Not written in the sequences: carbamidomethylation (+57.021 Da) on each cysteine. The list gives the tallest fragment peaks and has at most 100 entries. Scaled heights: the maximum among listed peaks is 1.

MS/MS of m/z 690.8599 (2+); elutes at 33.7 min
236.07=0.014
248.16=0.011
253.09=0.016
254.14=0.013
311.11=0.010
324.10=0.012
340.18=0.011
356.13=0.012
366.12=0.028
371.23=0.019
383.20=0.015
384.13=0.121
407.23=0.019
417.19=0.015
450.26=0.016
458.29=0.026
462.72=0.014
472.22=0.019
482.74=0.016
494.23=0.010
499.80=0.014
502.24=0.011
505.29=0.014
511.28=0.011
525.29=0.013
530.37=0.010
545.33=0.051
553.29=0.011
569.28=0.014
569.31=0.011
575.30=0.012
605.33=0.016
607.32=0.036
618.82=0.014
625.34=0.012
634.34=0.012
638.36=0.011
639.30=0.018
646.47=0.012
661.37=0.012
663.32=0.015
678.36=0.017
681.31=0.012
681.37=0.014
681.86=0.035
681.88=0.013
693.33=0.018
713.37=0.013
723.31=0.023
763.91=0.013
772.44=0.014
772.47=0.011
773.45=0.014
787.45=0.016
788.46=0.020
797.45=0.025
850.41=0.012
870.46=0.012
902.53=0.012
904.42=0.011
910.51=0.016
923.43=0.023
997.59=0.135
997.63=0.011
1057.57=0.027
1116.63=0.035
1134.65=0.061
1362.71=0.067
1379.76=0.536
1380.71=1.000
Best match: MDHPIEISPLTK
Conf.: 0.99
Modifications: none
Share of listed intensity explained: 52%
Bond coverage: 8 of 11
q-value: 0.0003
Neutral mass: 1379.705 Da
Assigned peaks: 248.16 [y2 +TK] | 458.29 [y4 +PL] | 545.33 [y5 +S] | 787.45 [y7 +EI] | 997.59 [y9 +PI] | 1134.65 [y10 +H] | 625.34 [y11++ +D] | 384.13 [b3 +MDH] | 723.31 [b6 +PIE] | 923.43 [b8 +IS] | 366.12 [b3-H2O] | 681.86 [precursor-H2O++] | 1380.71 [precursor]

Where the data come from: Protein digestion was performed with trypsin.